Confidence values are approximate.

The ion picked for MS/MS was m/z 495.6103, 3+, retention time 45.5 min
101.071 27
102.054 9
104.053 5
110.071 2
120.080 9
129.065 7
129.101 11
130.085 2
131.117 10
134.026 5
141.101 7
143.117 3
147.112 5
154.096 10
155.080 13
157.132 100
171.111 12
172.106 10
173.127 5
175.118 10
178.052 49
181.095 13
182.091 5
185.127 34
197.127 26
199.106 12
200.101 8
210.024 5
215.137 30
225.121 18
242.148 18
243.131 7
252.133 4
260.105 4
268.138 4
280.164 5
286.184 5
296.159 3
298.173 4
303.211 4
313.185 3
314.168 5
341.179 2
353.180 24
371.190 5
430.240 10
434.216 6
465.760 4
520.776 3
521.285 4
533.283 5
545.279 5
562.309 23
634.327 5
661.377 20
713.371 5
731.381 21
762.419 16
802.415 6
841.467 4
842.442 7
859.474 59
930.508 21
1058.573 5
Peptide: ALELQAPTVMQRK (99%)
PTMs: none
Molecular formula: C64H113N19O19S
Calculated monoisotopic mass: 1483.8181 Da
Precursor error: -6.1 ppm
Bond coverage: 10 of 12
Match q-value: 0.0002
Source protein: ATP synthase subunit alpha (atpA, Q9K4D5)
Protein positions: 132-144
Observed mass: 1483.809 Da
Residues whose order the peaks leave open: A1-L2, M10-Q11
Identified fragments: 101.071 [immonium Q] | 102.054 [immonium E] | 104.053 [immonium M] | 129.101 [y1-H2O] | 130.085 [y1-NH3] | 147.112 [y1] | 157.132 [a2] | 171.111 [internal PT-CO] | 172.106 [internal QA-CO] | 181.095 [internal PT-H2O] | 185.127 [b2] | 199.106 [internal PT] | 200.101 [internal QA] | 215.137 [internal LE-CO] | 225.121 [internal LE-H2O] | 242.148 [internal LQ] | 243.131 [internal LE] | 260.105 [internal MQ] | 280.164 [internal PTV-H2O] | 286.184 [y2-NH3] | 296.159 [b3-H2O] | 298.173 [internal PTV] | 303.211 [y2] | 313.185 [internal LQA] | 314.168 [b3] | 353.180 [internal ELQ-H2O] | 371.190 [internal ELQ] | 430.240 [y7^2] | 465.760 [y8^2] | 520.776 [y9-H2O^2] | 521.285 [y9-NH3^2] | 545.279 [y4-NH3] | 562.309 [y4] | 661.377 [y5] | 713.371 [internal PTVMQR] | 762.419 [y6] | 841.467 [y7-H2O] | 842.442 [y7-NH3] | 859.474 [y7] | 930.508 [y8] | 1058.573 [y9]

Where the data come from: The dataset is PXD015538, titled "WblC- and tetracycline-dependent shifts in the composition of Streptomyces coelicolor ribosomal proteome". The sample is from Streptomyces coelicolor A3(2). YEME cultures treated with 0.25 µg/ml tetracycline for 2 h; 70S ribosomes purified by sucrose gradient, urea denatured, reduced, alkylated, trypsin digested, C18 cleaned; nanoLC C18 100 min gradient, Q Exactive HCD, label-free quantification in MaxQuant. Recorded for this sample: strain: A3(2); material: 70S ribosome fraction; genotype: wild type; treatment: untreated. The protein sample was treated with trypsin for digestion. Instrument: Q Exactive, HCD.